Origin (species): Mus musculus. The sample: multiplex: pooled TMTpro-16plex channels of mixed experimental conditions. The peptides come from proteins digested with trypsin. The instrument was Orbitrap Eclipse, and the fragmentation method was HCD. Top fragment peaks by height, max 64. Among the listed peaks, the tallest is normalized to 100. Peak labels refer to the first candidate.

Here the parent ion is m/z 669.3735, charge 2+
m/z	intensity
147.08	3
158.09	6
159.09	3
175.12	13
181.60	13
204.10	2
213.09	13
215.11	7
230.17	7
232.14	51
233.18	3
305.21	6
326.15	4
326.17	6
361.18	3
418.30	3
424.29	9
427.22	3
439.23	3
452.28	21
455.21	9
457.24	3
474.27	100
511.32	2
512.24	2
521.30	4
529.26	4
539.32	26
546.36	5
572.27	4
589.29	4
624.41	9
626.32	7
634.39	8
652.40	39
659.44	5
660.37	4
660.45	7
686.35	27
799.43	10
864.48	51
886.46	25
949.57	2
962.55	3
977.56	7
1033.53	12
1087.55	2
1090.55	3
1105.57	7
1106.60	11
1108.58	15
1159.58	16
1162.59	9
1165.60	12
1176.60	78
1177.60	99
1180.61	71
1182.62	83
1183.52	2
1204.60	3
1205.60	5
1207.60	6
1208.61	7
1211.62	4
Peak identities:
175.12,y(1)
232.14,y(2)
361.18,y(3)
474.27,y(4)
589.29,y(5)
686.35,y(6)
799.43,y(7)
886.46,y(8)
452.28,b(1)
539.32,b(2)
652.40,b(3)
864.48,b(5)
977.56,b(6)
1106.60,b(7)
158.09,y(1)-NH3
215.11,y(2)-NH3
457.24,y(4)-NH3
572.27,y(5)-NH3
521.30,b(2)-H2O
634.39,b(3)-H2O
424.29,a(1)
511.32,a(2)
624.41,a(3)
949.57,a(6)
660.37,p-H2O(2+)
213.09,internal PD
326.17,internal LPD
455.21,internal PDLE
512.24,internal PDLEG
305.21,tag ion
Possible peptides:
1. [TMTpro]-FSLPDLEGR (firm)
Modified residues: a TMTpro tag on the N-terminus; Error: +1.0 ppm; Intensity explained: 49%; Bonds covered: 8 of 8; Protein match: 26S proteasome regulatory subunit 7 (Psmc2, P46471); Protein positions: 343-351; Order not fixed by the main ion series: none